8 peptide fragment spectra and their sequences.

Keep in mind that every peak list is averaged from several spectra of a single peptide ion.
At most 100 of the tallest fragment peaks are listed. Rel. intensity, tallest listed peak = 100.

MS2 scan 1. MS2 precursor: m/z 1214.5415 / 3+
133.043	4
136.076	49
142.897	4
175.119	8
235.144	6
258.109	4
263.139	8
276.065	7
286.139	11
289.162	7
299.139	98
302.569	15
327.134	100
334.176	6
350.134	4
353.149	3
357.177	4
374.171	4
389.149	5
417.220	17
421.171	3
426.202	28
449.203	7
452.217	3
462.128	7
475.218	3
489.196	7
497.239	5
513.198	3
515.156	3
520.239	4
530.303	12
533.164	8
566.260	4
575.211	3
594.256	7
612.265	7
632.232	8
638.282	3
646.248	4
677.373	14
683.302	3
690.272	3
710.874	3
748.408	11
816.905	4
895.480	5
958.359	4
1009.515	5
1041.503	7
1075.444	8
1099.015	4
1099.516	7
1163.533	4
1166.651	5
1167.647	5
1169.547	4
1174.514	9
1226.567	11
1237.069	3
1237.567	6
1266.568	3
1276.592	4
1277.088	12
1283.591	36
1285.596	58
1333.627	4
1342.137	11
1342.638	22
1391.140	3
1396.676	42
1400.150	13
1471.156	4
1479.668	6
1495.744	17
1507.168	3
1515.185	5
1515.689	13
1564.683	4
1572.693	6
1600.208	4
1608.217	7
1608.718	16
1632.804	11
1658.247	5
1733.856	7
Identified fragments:
| m/z | ion |
|---|---|
| 175.119 | y1 +R |
| 289.162 | y2 +N |
| 417.220 | y3 +Q |
| 530.303 | y4 +I |
| 677.373 | y5 +F |
| 748.408 | y6 +A |
| 895.480 | y7 +F |
| 1009.515 | y8 +N |
| 1169.547 | y9 +C[+57.0215] |
| 1226.567 | y10 +G |
| 1283.591 | y11 +G |
| 1396.676 | y12 +L |
| 1495.744 | y13 +V |
| 1632.804 | y14 +H |
| 816.905 | y14^2+ |
| 1733.856 | y15 +T |
| 1099.516 | y19^2+ |
| 1237.567 | y21^2+ +FE |
| 1342.638 | y23^2+ +LP |
| 1400.150 | y24^2+ +D |
| 1515.689 | y26^2+ +AC[+57.0215] |
| 1608.718 | y28^2+ +AD |
| 1658.247 | y29^2+ +V |
| 327.134 | b2 +YY |
| 426.202 | b3 +V |
| 497.239 | b4 +A |
| 612.265 | b5 +D |
| 683.302 | b6 +A |
| 958.359 | b8 +C[+57.0215]D |
| 1266.568 | y11-NH3 |
| 1277.088 | y22-H2O^2+ |
| 1333.627 | y23-H2O^2+ |
| 1391.140 | y24-H2O^2+ |
| 1471.156 | y25-H2O^2+ |
| 1507.168 | y26-NH3^2+ |
| 1564.683 | y27-NH3^2+ |
| 1600.208 | y28-NH3^2+ |
| 594.256 | b5-H2O |
| 299.139 | a2 |
| 235.144 | int YV-CO |
| 258.109 | int ADA |
| 263.139 | int YV |
| 276.065 | int C[+57.0215]D |
| 286.139 | int VAD |
| 334.176 | int YVA |
| 350.134 | int N[+0.9840]SF |
| 357.177 | int VADA |
| 374.171 | int PFE |
| 389.149 | int C[+57.0215]DL |
| 449.203 | int YVAD |
| 462.128 | int DAC[+57.0215]D |
| 489.196 | int PFED |
| 133.043 | imm(C(cam)) |
| 136.076 | imm(Y) |
Candidate: YYVADAC[+57.0215]DLPFEDN[+0.9840]SFTHVLGGC[+57.0215]NFAFIQNR (confidence 0.99)

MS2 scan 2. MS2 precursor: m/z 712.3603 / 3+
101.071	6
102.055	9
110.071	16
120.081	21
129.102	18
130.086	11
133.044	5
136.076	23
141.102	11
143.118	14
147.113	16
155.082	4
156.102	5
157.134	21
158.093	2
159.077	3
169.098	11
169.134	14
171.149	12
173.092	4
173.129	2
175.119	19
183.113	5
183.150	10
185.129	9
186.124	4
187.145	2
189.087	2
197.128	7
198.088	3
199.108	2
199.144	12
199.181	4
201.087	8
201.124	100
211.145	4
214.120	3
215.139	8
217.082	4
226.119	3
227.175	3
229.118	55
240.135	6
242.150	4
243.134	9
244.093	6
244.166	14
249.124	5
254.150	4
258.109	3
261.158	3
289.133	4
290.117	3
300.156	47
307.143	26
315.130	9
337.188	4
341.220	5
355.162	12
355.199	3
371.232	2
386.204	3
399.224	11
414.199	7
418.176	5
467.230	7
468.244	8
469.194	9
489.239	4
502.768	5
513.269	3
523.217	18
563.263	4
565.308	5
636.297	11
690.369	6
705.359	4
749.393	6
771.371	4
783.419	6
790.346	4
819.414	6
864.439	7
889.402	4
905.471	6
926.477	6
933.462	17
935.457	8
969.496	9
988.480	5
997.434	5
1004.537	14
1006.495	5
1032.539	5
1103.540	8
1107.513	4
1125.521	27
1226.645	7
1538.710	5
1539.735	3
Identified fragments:
| m/z | ion |
|---|---|
| 147.113 | y1 +K |
| 307.143 | y2 +C[+57.0215] |
| 523.217 | y4 +SE |
| 636.297 | y5 +L |
| 749.393 | y6 +I |
| 935.457 | y8 +AD |
| 1006.495 | y9 +A |
| 1103.540 | y10 +P |
| 1538.710 | y14 |
| 229.118 | b2 +DI |
| 300.156 | b3 +A |
| 399.224 | b4 +V |
| 819.414 | b8 |
| 933.462 | b9 +N |
| 1032.539 | b10 +V |
| 129.102 | y1-H2O |
| 130.086 | y1-NH3 |
| 289.133 | y2-H2O |
| 290.117 | y2-NH3 |
| 418.176 | y3-H2O |
| 988.480 | y9-H2O |
| 201.124 | a2 |
| 371.232 | a4 |
| 905.471 | a9 |
| 1004.537 | a10 |
| 141.102 | int PA-CO |
| 157.134 | int IA-CO |
| 169.098 | int PA |
| 169.134 | int VP-CO |
| 171.149 | int VV-CO |
| 185.129 | int IA |
| 186.124 | int NV-CO |
| 189.087 | int SE-CO |
| 197.128 | int VP |
| 199.144 | int VV |
| 199.181 | int IL-CO |
| 214.120 | int NV |
| 217.082 | int SE |
| 227.175 | int IL |
| 240.135 | int PAA |
| 258.109 | int AAD |
| 355.162 | int PAAD |
| 468.244 | int PAADI |
| 102.055 | imm(E) |
| 133.044 | imm(C(cam)) |
| 1539.735 | y14 iso1 |
Candidate: DIAVVVAENVPAADILSEC[+57.0215]K plus a sodium ion in place of a proton (+21.982 Da), site not determined (confidence 0.99)

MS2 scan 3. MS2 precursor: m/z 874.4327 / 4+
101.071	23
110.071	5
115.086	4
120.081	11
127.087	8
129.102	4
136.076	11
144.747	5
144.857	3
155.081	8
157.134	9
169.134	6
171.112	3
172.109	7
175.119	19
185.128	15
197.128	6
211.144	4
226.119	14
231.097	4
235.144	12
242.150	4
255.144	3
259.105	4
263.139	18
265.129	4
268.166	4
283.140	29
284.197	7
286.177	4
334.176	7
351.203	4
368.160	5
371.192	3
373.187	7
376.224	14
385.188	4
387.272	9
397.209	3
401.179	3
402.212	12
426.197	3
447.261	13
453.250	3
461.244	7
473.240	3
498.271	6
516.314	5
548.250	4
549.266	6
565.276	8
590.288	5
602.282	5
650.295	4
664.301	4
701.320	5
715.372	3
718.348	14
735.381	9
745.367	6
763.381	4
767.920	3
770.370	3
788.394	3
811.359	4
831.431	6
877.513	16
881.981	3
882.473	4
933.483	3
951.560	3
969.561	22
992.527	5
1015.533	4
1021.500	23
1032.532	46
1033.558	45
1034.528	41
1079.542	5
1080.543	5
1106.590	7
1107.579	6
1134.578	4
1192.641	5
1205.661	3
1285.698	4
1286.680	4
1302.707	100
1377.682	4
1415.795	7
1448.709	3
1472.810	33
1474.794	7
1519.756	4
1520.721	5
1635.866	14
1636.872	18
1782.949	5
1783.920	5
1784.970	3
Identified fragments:
| m/z | ion |
|---|---|
| 175.119 | y1 +R |
| 387.272 | y3 +LV |
| 516.314 | y4 +E |
| 877.513 | y7 +TFI |
| 992.527 | y8 +D |
| 1106.590 | y9 +N |
| 1205.661 | y10 +V |
| 1302.707 | y11 +P |
| 1415.795 | y12 +L |
| 1472.810 | y13 +G |
| 1635.866 | y14 +Y |
| 1782.949 | y15 +F |
| 185.128 | b2 +AL |
| 1285.698 | y11-NH3 |
| 157.134 | a2 |
| 268.166 | int GLP |
| 283.140 | int GPQ |
| 334.176 | int YGL |
| 368.160 | int FYG |
| 373.187 | int PQF |
| 426.197 | int PVND |
| 101.071 | imm(Q) |
| 120.081 | imm(F) |
| 136.076 | imm(Y) |
| 1107.579 | y9 iso1 |
| 1286.680 | y11-NH3 iso1 |
| 1636.872 | y14 iso1 |
Candidate: ALQYFEAFC[+57.0215]SVNGPQFYGLPVNDTFIELVR (confidence 0.90)

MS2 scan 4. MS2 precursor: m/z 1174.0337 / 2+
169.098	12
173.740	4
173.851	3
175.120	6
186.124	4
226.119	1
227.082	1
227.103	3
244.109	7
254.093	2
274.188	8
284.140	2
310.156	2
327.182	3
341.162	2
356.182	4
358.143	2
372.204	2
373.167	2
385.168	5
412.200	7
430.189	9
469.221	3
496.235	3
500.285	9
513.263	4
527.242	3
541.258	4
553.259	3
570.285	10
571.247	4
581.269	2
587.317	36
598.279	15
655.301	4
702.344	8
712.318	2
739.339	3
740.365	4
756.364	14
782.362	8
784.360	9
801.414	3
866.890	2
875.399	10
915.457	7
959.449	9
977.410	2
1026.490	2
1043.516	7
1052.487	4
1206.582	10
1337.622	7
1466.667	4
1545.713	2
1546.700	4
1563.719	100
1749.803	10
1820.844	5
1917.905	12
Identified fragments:
| m/z | ion |
|---|---|
| 175.120 | y1 +R |
| 274.188 | y2 +V |
| 500.285 | y4 +PE |
| 587.317 | y5 +S |
| 702.344 | y6 +D |
| 801.414 | y7 +V |
| 915.457 | y8 +N |
| 1043.516 | y9 +Q |
| 1206.582 | y10 +Y |
| 1337.622 | y11 +M |
| 1466.667 | y12 +E |
| 1563.719 | y13 +P |
| 782.362 | y13^2+ |
| 1749.803 | y14 +W |
| 875.399 | y14^2+ |
| 1820.844 | y15 +A |
| 1917.905 | y16 +P |
| 959.449 | y16^2+ |
| 1052.487 | y17^2+ +W |
| 244.109 | b2 +WG |
| 430.189 | b3 +W |
| 527.242 | b4 +P |
| 598.279 | b5 +A |
| 784.360 | b6 +W |
| 570.285 | y5-NH3 |
| 1026.490 | y9-NH3 |
| 1545.713 | y13-H2O |
| 866.890 | y14-NH3^2+ |
| 756.364 | a6 |
| 169.098 | int PA |
| 227.103 | int PE |
| 284.140 | int WP |
| 341.162 | int GWP |
| 358.143 | int PEM |
| 412.200 | int GWPA |
| 541.258 | int WPAW |
| 581.269 | int PAWPE |
| 712.318 | int PAWPEM |
Candidate: WGWPAWPEMYQNVDSPEVR (confidence 0.99)

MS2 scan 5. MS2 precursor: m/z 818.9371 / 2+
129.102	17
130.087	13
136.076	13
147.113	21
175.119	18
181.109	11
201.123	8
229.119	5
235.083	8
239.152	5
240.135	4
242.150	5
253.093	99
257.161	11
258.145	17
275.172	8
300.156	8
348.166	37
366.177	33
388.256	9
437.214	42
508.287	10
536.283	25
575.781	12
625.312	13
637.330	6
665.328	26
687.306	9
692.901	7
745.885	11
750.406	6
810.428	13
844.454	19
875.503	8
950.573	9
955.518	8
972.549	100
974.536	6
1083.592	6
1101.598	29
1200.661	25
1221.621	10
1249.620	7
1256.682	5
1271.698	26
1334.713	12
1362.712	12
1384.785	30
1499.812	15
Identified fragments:
| m/z | ion |
|---|---|
| 147.113 | y1 +K |
| 275.172 | y2 +Q |
| 388.256 | y3 +L |
| 950.573 | y9 |
| 1101.598 | y10 +E[+21.9819] |
| 1200.661 | y11 +V |
| 1271.698 | y12 +A |
| 1384.785 | y13 +L |
| 692.901 | y13^2+ |
| 1499.812 | y14 +D |
| 750.406 | y14^2+ |
| 253.093 | b2 +HD |
| 366.177 | b3 +L |
| 437.214 | b4 +A |
| 536.283 | b5 +V |
| 687.306 | b6 +E[+21.9819] |
| 575.781 | b11^2+ |
| 1249.620 | b12 +V |
| 625.312 | b12^2+ |
| 1362.712 | b13 +L |
| 745.885 | b14^2+ +Q |
| 129.102 | y1-H2O |
| 130.087 | y1-NH3 |
| 257.161 | y2-H2O |
| 258.145 | y2-NH3 |
| 1083.592 | y10-H2O |
| 235.083 | b2-H2O |
| 348.166 | b3-H2O |
| 508.287 | a5 |
| 1221.621 | a12 |
| 1334.713 | a13 |
| 810.428 | parent-NH3^2+ |
| 201.123 | int TV |
| 229.119 | int DL |
| 242.150 | int LQ |
| 300.156 | int DLA |
Candidate: HDLAVEPPAPTVLQK with a sodium ion in place of a proton (+21.982 Da); the site is not settled (confidence 0.99)

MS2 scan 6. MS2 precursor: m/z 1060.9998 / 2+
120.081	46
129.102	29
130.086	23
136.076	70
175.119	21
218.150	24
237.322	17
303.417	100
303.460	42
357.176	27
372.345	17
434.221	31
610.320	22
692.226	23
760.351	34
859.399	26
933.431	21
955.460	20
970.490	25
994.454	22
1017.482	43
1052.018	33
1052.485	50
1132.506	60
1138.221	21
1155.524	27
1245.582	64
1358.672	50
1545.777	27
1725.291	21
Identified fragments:
| m/z | ion |
|---|---|
| 218.150 | y2 +AK |
| 434.221 | y4 +SE |
| 760.351 | y6 +YY |
| 859.399 | y7 +V |
| 1017.482 | y9 +SA |
| 1132.506 | y10 +D |
| 1245.582 | y11 +I |
| 1358.672 | y12 +L |
| 129.102 | y1-H2O |
| 130.086 | y1-NH3 |
| 1052.485 | parent-NH3^2+ |
| 136.076 | imm(Y) |
Candidate: YNGNQWLIDSAVYYSEAK (confidence 0.90)

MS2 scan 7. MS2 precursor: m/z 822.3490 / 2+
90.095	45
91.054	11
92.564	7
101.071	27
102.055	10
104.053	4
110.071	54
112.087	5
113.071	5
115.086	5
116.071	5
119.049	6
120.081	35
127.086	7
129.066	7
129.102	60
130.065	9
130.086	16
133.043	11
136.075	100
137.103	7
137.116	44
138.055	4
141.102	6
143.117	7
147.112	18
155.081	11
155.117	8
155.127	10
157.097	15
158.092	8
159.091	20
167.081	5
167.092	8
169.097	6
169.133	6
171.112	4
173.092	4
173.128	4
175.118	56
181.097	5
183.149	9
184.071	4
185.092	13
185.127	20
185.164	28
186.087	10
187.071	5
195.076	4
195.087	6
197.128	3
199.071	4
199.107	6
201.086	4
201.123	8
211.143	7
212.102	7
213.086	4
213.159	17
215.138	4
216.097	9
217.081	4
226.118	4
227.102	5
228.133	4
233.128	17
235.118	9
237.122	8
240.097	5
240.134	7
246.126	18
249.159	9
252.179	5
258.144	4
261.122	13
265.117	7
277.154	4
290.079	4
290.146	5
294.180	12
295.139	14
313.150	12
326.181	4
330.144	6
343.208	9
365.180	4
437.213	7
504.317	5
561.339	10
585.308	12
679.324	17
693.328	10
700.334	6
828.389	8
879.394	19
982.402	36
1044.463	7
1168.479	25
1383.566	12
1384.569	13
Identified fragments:
| m/z | ion |
|---|---|
| 175.118 | y1 +R |
| 290.146 | y2 +D |
| 437.213 | y3 +F |
| 693.328 | y5 +QQ |
| 879.394 | y7 +GE |
| 982.402 | y8 +C |
| 1168.479 | y9 +W |
| 1383.566 | y11 +SQ |
| 261.122 | b2 +YP |
| 158.092 | y1-NH3 |
| 330.144 | b3-H2O |
| 233.128 | a2 |
| 290.079 | int CGE |
| 295.139 | int PSQ-H2O |
| 313.150 | int PSQ |
| 101.071 | imm(Q) |
| 102.055 | imm(E) |
| 112.087 | imm(R-NH3) |
| 120.081 | imm(F) |
| 136.075 | imm(Y) |
| 159.091 | imm(W) |
| 1384.569 | y11 iso1 |
Candidate: YPSQWCGEQQFDR (confidence 0.99)

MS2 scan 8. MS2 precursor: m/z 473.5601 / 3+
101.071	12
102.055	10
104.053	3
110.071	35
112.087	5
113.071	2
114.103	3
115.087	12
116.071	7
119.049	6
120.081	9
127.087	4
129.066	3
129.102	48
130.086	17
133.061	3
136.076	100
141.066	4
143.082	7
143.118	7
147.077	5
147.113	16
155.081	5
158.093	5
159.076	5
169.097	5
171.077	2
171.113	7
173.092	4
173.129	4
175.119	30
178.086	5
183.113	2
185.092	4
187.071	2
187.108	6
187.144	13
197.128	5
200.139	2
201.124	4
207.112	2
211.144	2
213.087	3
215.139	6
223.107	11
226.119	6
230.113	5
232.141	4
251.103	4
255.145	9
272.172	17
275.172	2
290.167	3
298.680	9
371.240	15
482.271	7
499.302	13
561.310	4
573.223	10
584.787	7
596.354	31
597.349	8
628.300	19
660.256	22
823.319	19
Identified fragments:
| m/z | ion |
|---|---|
| 175.119 | y1 +R |
| 272.172 | y2 +P |
| 371.240 | y3 +V |
| 499.302 | y4 +Q |
| 596.354 | y5 +P |
| 298.680 | y5^2+ |
| 584.787 | y10^2+ |
| 628.300 | y11^2+ +S |
| 251.103 | b2 +YS |
| 823.319 | b7 |
| 158.093 | y1-NH3 |
| 255.145 | y2-NH3 |
| 482.271 | y4-NH3 |
| 290.167 | y5-NH3^2+ |
| 223.107 | a2 |
| 185.092 | int DP-CO |
| 197.128 | int VP |
| 213.087 | int DP |
| 226.119 | int PQ |
| 101.071 | imm(Q) |
| 102.055 | imm(E) |
| 112.087 | imm(R-NH3) |
| 136.076 | imm(Y) |
| 597.349 | y5 iso1 |
Candidate: YSGREDDPQVPR (confidence 0.99)

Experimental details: The sample originates from Escherichia coli. MS/MS fragmentation: HCD.